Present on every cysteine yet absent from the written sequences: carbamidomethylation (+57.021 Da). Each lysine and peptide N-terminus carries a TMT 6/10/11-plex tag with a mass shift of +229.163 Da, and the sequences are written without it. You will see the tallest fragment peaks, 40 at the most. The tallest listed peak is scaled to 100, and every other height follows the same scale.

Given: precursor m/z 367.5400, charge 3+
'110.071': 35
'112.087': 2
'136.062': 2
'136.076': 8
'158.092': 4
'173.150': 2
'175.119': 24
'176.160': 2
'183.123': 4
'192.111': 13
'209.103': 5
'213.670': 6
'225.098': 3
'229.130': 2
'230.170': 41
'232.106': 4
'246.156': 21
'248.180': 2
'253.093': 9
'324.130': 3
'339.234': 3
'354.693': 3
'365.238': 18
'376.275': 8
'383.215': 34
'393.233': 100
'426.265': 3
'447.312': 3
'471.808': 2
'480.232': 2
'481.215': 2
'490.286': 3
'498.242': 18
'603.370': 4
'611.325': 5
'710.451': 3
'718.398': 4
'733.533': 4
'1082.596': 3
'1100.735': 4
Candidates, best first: {"YPLDHAR": 0.99}
PTMs: only the fixed ones
Elemental formula: C47[13C]4H78N13[15N]O13
Error: +0.4 ppm
Explained intensity: 87%
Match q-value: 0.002
Taxon: Homo sapiens
Measured neutral mass: 1099.598 Da
Order not fixed by the main ion series: none
Ion assignments:
'110.071': 35 (imm(H))
'112.087': 2 (imm(R-17))
'136.062': 2 (n/a)
'136.076': 8 (imm(Y))
'158.092': 4 (y(1)-17)
'173.150': 2 (n/a)
'175.119': 24 (y(1))
'176.160': 2 (n/a)
'183.123': 4 (n/a)
'192.111': 13 (y(3)^2+)
'209.103': 5 (int HA)
'213.670': 6 (n/a)
'225.098': 3 (int DH-28)
'229.130': 2 (y(2)-17)
'230.170': 41 (cleaved tag)
'232.106': 4 (n/a)
'246.156': 21 (y(2))
'248.180': 2 (n/a)
'253.093': 9 (int DH)
'324.130': 3 (int DHA)
'339.234': 3 (n/a)
'354.693': 3 (y(6)^2+)
'365.238': 18 (a(1))
'376.275': 8 (n/a)
'383.215': 34 (y(3))
'393.233': 100 (b(1))
'426.265': 3 (n/a)
'447.312': 3 (n/a)
'471.808': 2 (n/a)
'480.232': 2 (y(4)-18)
'481.215': 2 (y(4)-17)
'490.286': 3 (b(2))
'498.242': 18 (y(4))
'603.370': 4 (b(3))
'611.325': 5 (y(5))
'710.451': 3 (n/a)
'718.398': 4 (b(4))
'733.533': 4 (n/a)
'1082.596': 3 (n/a)
'1100.735': 4 (n/a)

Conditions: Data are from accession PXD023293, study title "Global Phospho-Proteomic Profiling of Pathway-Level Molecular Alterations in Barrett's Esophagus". Sample origin: Homo sapiens. Recorded for this sample: material: esophageal biopsy; multiplexed: Barrett's esophagus, paired adjacent normal and non-Barrett's control biopsies. Peptides were generated by digestion with trypsin. The mass spectrometer was Q Exactive HF-X. Charge deconvolution was applied to those fragments whose charge was readable.